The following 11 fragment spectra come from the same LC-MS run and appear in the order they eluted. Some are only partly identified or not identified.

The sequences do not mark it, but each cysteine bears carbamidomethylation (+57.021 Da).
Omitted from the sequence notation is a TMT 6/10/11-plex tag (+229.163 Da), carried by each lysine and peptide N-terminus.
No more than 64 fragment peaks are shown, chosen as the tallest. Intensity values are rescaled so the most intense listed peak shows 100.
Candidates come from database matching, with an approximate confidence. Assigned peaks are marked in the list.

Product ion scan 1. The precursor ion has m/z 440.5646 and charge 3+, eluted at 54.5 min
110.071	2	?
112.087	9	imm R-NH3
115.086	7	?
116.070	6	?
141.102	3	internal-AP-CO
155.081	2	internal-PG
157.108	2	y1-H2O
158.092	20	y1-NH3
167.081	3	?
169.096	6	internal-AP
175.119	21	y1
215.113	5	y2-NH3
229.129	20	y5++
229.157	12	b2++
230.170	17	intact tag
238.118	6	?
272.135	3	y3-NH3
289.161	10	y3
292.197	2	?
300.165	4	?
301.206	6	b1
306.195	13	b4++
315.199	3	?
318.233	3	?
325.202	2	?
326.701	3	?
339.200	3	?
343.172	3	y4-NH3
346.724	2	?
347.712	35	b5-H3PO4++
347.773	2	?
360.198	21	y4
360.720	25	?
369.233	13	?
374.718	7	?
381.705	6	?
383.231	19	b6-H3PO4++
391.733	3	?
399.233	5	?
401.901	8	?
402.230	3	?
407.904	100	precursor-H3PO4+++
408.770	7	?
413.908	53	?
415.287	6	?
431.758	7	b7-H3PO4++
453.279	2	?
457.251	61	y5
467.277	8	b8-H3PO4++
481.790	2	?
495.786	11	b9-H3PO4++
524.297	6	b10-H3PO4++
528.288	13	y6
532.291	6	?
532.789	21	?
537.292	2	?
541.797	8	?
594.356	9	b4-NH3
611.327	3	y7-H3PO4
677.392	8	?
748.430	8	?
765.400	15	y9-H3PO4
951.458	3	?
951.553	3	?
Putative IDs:
1. ARPGT(+79.97)APAGGR [0.99]
Observed mass: 1318.672 Da

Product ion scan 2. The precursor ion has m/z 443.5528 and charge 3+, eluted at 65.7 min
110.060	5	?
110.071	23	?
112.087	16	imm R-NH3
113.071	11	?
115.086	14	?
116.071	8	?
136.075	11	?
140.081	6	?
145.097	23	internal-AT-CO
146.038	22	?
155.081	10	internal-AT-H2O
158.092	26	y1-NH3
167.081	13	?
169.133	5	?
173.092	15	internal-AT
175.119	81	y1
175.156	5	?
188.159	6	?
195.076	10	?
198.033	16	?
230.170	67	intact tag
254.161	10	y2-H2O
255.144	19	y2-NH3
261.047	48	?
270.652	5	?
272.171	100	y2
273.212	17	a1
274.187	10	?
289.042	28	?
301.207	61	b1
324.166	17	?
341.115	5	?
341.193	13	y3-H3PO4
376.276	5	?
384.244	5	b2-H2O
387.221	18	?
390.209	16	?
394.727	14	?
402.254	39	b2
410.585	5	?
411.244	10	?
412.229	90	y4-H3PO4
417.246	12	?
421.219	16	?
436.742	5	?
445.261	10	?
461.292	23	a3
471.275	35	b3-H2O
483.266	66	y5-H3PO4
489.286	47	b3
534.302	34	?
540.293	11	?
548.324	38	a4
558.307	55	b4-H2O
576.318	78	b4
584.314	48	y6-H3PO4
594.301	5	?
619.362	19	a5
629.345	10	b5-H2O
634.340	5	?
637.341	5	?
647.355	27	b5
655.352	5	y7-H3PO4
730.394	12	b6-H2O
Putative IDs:
1. ATSSATAAS(+79.97)PR [0.99]
Observed mass: 1327.637 Da

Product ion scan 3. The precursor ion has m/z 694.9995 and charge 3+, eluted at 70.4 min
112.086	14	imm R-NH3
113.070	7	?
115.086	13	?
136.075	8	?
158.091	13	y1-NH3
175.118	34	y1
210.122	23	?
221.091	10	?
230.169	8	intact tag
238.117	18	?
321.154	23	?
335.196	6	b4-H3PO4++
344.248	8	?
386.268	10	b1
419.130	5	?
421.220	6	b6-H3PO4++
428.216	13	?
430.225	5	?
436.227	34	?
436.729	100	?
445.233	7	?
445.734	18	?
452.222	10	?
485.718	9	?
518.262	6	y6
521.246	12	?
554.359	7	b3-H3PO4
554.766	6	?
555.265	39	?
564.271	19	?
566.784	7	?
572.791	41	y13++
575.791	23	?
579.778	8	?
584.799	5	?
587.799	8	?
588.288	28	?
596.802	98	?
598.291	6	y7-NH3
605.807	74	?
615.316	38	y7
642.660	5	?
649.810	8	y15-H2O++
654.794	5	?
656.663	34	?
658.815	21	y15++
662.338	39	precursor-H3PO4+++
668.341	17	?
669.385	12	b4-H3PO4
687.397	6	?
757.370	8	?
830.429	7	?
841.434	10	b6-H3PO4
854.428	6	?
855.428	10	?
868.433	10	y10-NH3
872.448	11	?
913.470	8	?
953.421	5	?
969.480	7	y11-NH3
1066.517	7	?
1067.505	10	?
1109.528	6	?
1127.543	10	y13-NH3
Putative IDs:
1. RVS(+79.97)DGDGTTGGRPSAAGGR [0.90]
Observed mass: 2081.977 Da

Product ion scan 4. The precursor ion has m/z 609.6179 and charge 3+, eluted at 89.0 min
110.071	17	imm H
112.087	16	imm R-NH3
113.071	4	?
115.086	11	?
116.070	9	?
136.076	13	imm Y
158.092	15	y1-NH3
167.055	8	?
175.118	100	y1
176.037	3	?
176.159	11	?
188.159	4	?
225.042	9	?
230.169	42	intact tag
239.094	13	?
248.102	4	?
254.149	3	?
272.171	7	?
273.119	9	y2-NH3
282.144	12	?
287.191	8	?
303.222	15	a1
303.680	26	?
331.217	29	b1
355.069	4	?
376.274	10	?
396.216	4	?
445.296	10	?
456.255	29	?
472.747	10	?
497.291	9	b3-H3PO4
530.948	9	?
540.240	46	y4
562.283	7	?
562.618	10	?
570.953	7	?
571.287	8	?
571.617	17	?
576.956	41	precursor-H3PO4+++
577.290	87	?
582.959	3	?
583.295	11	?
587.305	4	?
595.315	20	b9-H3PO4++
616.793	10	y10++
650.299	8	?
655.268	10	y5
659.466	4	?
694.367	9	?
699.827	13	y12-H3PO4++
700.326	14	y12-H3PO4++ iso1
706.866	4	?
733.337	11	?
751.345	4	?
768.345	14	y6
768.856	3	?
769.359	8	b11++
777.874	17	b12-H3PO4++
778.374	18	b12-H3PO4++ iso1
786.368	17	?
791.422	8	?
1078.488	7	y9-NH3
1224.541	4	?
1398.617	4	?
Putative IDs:
1. TPS(+79.97)HGNRLDSYDR [0.99]
Observed mass: 1825.832 Da

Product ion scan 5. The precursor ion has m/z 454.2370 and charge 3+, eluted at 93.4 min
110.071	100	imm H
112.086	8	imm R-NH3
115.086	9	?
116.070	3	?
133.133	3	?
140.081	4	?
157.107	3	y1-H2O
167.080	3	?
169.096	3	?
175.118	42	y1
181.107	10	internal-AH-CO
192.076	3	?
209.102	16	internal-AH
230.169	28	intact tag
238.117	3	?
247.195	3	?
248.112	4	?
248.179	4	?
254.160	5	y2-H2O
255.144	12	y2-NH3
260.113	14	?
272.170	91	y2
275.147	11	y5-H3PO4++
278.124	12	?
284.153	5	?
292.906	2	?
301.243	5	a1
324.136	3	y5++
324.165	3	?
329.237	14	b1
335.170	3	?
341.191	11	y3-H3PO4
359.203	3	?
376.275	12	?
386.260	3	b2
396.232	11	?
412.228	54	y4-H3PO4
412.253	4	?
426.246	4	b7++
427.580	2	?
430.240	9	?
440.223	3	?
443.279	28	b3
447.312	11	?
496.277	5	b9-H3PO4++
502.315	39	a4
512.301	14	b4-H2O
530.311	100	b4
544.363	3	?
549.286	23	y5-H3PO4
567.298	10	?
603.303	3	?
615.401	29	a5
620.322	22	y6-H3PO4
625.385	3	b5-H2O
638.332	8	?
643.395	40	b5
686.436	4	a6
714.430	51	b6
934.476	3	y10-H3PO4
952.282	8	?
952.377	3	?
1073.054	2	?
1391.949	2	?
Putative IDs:
1. VGGSIAHAS(+79.97)PR [0.99]
Observed mass: 1359.689 Da

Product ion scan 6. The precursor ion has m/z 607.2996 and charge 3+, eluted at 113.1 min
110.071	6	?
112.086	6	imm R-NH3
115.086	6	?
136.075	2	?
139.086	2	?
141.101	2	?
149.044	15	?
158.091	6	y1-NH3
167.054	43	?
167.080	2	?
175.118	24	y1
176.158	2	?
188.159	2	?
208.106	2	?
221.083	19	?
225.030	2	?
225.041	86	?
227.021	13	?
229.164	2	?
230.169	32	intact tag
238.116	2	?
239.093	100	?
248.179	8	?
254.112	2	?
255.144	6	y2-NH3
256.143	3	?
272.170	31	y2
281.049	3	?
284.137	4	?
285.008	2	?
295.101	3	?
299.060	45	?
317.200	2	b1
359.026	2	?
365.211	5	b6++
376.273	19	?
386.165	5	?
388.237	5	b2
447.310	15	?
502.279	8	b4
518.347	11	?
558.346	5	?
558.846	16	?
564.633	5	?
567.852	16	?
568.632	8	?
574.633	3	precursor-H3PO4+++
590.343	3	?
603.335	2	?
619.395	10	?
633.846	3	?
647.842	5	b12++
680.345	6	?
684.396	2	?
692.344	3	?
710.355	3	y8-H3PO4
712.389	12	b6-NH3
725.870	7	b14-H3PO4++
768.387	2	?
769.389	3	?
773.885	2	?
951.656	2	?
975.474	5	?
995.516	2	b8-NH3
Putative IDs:
1. SAGGARPWPAGGSS(+79.97)PR [0.90]
2. SAGGARPWPAGGS(+79.97)SPR [0.10]
Localization is not certain.
Observed mass: 1818.877 Da

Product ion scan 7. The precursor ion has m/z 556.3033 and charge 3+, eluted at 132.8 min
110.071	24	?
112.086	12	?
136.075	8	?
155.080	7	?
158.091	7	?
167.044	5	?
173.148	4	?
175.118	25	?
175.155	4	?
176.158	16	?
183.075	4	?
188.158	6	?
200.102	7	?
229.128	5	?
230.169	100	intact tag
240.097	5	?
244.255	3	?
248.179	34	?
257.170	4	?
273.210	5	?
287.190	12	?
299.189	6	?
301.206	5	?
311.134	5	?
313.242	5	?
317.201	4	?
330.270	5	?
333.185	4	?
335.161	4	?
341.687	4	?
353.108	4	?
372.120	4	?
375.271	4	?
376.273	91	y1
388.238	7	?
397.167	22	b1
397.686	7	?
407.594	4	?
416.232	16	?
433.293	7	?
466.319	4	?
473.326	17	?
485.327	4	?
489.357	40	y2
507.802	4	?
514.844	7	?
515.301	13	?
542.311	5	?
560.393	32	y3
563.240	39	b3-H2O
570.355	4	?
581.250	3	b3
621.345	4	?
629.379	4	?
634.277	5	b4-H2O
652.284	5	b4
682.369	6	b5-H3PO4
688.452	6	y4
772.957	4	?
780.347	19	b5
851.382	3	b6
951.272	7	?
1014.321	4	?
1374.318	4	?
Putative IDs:
1. S(+79.97)PSAQAQQAIK [0.98]
Observed mass: 1665.888 Da

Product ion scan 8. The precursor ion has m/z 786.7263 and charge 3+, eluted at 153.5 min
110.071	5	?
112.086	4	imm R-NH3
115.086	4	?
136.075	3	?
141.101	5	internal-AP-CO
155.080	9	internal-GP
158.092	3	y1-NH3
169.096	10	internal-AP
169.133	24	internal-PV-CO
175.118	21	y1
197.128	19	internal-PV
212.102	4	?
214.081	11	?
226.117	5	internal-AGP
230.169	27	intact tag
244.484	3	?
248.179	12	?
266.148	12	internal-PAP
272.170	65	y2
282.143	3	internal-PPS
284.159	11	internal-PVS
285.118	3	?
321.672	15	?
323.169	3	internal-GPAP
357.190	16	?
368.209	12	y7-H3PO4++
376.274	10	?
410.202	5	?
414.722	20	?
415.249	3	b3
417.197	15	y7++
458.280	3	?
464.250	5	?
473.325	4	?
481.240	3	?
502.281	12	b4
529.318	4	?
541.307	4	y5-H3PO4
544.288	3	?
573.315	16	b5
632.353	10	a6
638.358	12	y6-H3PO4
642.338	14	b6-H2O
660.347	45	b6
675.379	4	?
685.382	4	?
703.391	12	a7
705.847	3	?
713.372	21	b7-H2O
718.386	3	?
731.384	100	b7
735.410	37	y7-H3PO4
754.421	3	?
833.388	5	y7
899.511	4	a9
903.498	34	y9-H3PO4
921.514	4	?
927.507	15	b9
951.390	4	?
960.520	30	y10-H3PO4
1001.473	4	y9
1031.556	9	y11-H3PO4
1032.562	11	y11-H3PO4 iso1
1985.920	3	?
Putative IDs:
1. GGASASAPVSGSAAGPAPPSLS(+79.97)PR [0.85]
2. GGASASAPVSGSAAGPAPPS(+79.97)LSPR [0.10]
Localization is not certain.
Observed mass: 2357.157 Da

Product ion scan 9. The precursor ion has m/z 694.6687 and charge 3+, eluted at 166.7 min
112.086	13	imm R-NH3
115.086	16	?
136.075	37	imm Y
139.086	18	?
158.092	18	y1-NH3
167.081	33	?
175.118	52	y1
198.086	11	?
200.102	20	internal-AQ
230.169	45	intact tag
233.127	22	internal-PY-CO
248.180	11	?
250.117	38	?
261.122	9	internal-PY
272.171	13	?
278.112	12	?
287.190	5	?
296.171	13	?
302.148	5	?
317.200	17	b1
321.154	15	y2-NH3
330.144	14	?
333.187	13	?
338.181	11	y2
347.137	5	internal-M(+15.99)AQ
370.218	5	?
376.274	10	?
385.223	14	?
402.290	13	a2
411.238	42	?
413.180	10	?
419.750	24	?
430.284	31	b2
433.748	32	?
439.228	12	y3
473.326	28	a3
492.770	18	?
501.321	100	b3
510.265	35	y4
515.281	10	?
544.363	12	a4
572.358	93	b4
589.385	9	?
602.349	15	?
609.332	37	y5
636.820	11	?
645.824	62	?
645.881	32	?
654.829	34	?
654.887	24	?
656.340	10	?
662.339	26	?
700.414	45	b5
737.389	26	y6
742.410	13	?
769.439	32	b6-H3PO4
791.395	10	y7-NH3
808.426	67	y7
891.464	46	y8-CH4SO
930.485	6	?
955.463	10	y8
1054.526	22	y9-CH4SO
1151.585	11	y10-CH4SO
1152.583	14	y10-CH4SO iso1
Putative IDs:
1. SLAAQS(+79.97)PYM(+15.99)AQVATYR [0.99]
Observed mass: 2080.984 Da

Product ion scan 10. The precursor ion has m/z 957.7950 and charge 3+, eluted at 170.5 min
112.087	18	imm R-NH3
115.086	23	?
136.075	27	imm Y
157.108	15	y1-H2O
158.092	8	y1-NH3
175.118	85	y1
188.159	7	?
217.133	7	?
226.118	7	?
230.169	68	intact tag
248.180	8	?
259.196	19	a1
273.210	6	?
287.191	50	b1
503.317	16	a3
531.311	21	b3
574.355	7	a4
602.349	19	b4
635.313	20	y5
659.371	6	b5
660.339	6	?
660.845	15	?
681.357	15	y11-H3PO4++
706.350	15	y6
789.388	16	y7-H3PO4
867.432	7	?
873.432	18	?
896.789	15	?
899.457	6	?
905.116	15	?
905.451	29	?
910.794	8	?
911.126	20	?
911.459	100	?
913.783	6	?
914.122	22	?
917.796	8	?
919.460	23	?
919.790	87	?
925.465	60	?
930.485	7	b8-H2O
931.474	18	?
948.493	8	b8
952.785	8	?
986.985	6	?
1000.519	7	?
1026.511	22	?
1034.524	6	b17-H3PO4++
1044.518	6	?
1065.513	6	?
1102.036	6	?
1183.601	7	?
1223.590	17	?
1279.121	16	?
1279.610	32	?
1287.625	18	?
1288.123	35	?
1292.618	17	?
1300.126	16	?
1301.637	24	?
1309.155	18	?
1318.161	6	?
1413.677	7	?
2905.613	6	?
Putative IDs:
1. GPFAGTSTYATEYRPRT(+79.97)APAYER [0.85]
Observed mass: 2870.363 Da

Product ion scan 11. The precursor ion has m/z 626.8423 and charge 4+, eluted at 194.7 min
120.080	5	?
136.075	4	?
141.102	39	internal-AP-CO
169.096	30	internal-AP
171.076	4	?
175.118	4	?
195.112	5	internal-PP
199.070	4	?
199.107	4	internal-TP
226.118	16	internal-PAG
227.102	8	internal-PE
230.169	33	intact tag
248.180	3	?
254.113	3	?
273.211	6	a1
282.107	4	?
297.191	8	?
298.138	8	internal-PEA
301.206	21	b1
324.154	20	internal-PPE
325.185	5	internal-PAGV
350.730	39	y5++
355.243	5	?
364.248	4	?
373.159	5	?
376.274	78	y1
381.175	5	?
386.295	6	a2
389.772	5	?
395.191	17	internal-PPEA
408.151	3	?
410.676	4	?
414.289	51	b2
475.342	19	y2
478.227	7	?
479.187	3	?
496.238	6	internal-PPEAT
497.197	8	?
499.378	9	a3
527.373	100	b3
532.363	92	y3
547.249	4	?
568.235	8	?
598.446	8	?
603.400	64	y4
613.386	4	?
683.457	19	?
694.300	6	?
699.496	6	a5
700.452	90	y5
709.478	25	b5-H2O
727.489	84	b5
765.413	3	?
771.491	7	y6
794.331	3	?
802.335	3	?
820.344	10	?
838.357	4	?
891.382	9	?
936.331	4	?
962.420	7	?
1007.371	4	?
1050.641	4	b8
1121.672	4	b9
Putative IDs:
1. ALLVTPPEATS(+79.97)ESGAAPAGVK [0.35]
2. ALLVTPPEATSES(+79.97)GAAPAGVK [0.35]
3. ALLVTPPEAT(+79.97)SESGAAPAGVK [0.30]
Localization is not certain.
Observed mass: 2503.340 Da

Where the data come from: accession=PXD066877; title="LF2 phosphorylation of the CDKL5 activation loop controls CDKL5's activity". The specimen is from Chlamydomonas reinhardtii. The study asks how the kinase CDKL5 (LF5) is activated by LF2 and how its loss changes cilia in Chlamydomonas. Purified flagella from wild type and lf5 mutant cells, along with CDKL5 mutant and rescued strains, were compared by TMT-labelled proteomics and phosphoproteomics. Each run holds a TMT mix of several strains. Protein cleavage by trypsin. Fragmentation was done with HCD.